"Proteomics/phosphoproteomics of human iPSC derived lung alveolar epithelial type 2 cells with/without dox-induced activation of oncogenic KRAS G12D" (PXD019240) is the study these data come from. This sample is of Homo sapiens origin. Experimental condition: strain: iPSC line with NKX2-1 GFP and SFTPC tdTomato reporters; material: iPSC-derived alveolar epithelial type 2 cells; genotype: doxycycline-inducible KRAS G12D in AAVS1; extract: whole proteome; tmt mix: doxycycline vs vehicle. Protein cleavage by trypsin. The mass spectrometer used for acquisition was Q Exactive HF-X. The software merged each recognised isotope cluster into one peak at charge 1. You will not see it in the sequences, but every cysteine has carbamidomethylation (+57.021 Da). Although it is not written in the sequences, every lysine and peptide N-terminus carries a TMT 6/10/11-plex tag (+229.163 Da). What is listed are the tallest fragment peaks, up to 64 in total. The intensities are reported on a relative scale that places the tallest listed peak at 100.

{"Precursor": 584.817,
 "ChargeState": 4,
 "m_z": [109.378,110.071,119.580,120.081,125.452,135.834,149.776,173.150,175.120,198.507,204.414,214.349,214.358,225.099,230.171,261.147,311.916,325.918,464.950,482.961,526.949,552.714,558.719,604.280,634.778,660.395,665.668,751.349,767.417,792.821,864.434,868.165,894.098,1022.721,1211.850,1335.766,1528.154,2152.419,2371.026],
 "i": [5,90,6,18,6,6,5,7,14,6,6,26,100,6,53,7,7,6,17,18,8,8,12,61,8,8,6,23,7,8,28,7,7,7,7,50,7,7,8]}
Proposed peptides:
- SDGDFLHSTNGNKEK 90%
Elemental formula: C92[13C]12H165N24[15N]3O33 | Bonds covered: 4 of 14 | Protein: Ceramide transfer protein (CERT1, Q9Y5P4) | Protein's organism: Homo sapiens | Order not shown by the fragments: S1-D4, S8-K15
Peak labels:
  1335.766 y8
  604.280 b4
  751.349 b5 +F
  864.434 b6 +L
  110.071 H immonium
  120.081 F immonium
  230.171 cleaved tag